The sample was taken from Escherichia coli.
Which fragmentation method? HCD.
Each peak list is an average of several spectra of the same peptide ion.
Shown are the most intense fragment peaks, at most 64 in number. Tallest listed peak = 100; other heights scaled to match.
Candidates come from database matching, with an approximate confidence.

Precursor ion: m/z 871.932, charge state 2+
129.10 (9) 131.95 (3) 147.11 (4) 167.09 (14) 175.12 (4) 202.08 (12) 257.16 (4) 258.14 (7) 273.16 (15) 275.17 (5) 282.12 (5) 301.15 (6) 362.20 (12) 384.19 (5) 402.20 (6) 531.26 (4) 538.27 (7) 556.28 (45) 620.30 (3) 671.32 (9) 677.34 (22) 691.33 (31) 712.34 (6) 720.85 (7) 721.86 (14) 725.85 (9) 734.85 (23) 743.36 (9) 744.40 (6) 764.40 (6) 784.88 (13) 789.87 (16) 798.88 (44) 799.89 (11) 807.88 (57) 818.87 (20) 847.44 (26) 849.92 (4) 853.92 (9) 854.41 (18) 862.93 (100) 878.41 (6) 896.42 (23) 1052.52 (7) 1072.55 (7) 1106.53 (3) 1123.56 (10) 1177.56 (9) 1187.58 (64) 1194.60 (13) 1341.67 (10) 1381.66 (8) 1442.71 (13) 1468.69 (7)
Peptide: SGGVTFAARPQDH[+57.0215]SQK - confident
Chemical formula: C73H115N25O25; Intensity explained: 73%; Bond coverage: 12 of 15; Protein: Large ribosomal subunit protein uL4 (rplD, P60723); Organism: Escherichia coli; Residues the ladder does not order: S1-G3, P10-Q11
Assignments:
129.10 (9)[y1-H2O] 131.95 (3)[unknown] 147.11 (4)[y1] 167.09 (14)[unknown] 175.12 (4)[unknown] 202.08 (12)[b3] 257.16 (4)[y2-H2O] 258.14 (7)[y2-NH3] 273.16 (15)[a4] 275.17 (5)[y2] 282.12 (5)[internal H[+57.0215]S] 301.15 (6)[b4] 362.20 (12)[y3] 384.19 (5)[b5-H2O] 402.20 (6)[b5] 531.26 (4)[b6-H2O] 538.27 (7)[y4-H2O] 556.28 (45)[y4] 620.30 (3)[b7] 671.32 (9)[unknown] 677.34 (22)[unknown] 691.33 (31)[b8] 712.34 (6)[unknown] 720.85 (7)[unknown] 721.86 (14)[y12++] 725.85 (9)[b14-H2O++] 734.85 (23)[b14++] 743.36 (9)[unknown] 744.40 (6)[unknown] 764.40 (6)[unknown] 784.88 (13)[unknown] 789.87 (16)[b15-H2O++] 798.88 (44)[b15++] 799.89 (11)[unknown] 807.88 (57)[unknown] 818.87 (20)[unknown] 847.44 (26)[b9] 849.92 (4)[unknown] 853.92 (9)[unknown] 854.41 (18)[unknown] 862.93 (100)[precursor-H2O++] 878.41 (6)[y7-H2O] 896.42 (23)[y7] 1052.52 (7)[y8] 1072.55 (7)[b11] 1106.53 (3)[y9-NH3] 1123.56 (10)[y9] 1177.56 (9)[y10-NH3] 1187.58 (64)[b12] 1194.60 (13)[y10] 1341.67 (10)[y11] 1381.66 (8)[b13] 1442.71 (13)[y12] 1468.69 (7)[b14]